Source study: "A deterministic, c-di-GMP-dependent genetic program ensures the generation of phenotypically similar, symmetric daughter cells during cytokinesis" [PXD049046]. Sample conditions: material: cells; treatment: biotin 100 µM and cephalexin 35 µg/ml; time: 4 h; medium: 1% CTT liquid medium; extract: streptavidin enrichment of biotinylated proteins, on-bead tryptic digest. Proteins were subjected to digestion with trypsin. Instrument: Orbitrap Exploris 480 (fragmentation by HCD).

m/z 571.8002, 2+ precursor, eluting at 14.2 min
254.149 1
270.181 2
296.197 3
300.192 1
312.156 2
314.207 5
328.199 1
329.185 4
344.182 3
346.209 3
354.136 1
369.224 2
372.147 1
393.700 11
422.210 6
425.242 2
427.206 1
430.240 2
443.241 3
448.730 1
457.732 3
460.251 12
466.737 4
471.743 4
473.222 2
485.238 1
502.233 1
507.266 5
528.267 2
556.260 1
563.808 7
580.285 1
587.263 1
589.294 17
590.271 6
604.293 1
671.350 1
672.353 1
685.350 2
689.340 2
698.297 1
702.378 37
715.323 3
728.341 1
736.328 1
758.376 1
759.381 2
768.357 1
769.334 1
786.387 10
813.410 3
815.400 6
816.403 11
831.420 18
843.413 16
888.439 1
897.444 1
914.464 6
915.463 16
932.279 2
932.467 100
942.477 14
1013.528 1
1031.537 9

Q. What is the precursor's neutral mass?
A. Multiplying (m/z − 1.00728) by 2 gives a neutral mass of 1141.586 Da.

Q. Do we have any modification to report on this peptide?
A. Yes, as follows: carbamidomethylation on C7.

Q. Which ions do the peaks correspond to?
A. 430.240 (y4) | 590.271 (y5) | 689.340 (y6) | 786.387 (y7) | 393.700 (y7²⁺) | 843.413 (y8) | 422.210 (y8²⁺) | 942.477 (y9) | 471.743 (y9²⁺) | 300.192 (b3)

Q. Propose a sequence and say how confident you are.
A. TVVGPVC[+57.0215]TPGR - secure, 99%
Likely also present: LLVGSSNTPPR (2+), giving 369.224 (y3) | 671.350 (y6) | 758.376 (y7) | 815.400 (y8) | 914.464 (y9)